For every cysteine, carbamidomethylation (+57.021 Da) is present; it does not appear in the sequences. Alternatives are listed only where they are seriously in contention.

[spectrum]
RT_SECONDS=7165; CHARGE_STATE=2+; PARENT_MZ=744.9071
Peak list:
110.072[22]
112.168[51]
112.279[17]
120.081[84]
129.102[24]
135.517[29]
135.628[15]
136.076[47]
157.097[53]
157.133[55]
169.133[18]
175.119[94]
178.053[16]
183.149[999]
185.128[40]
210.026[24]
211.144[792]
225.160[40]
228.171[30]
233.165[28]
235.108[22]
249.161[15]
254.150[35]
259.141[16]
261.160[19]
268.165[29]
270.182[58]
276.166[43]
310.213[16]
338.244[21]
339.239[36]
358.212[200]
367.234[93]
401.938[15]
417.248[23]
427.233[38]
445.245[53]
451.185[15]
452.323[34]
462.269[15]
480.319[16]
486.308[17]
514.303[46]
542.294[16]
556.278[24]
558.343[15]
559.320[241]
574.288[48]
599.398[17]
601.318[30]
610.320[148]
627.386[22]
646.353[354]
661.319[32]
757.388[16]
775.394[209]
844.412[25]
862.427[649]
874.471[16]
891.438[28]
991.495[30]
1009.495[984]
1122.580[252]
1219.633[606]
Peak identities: 120.08 Imm-F, 129.10 a2, 157.10 b2, 175.12 y1, 183.15 internal-IP-CO, 211.14 internal-IP, 233.17 internal-LF-CO, 235.11 internal-FS, 259.14 y2-NH3, 261.16 internal-LF, 268.17 internal-GIP, 270.18 b3, 276.17 y2, 339.24 a4, 358.21 y3-NH3, 367.23 b4, 445.25 y4-NH3, 451.19 internal-FSES, 452.32 a5, 462.27 y4, 480.32 b5, 542.29 y5-NH3, 559.32 y5, 574.29 internal-PLFSE, 601.32 y11-H2O(2+), 610.32 y11(2+), 627.39 b6, 646.35 y6, 661.32 internal-PLFSES, 757.39 y7-H2O, 775.39 y7, 844.41 y8-H2O, 862.43 y8, 1009.50 y9, 1122.58 y10, 1219.63 y11
Assignment: VGIPLFSESPSVTR
How sure: confident
Chemical formula: C67H109N17O21
Theoretical neutral mass: 1487.7984 Da
Share of listed intensity explained: 89%
Bonds covered: 11 of 13
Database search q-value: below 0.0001
Species: Leishmania tarentolae
Measured neutral mass: 1487.800 Da

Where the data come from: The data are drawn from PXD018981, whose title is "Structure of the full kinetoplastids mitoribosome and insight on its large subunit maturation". The study covers Leishmania tarentolae and Trypanosoma cruzi cruzi. Peptides were produced with trypsin as the protease. Run on Q Exactive, fragmented with HCD.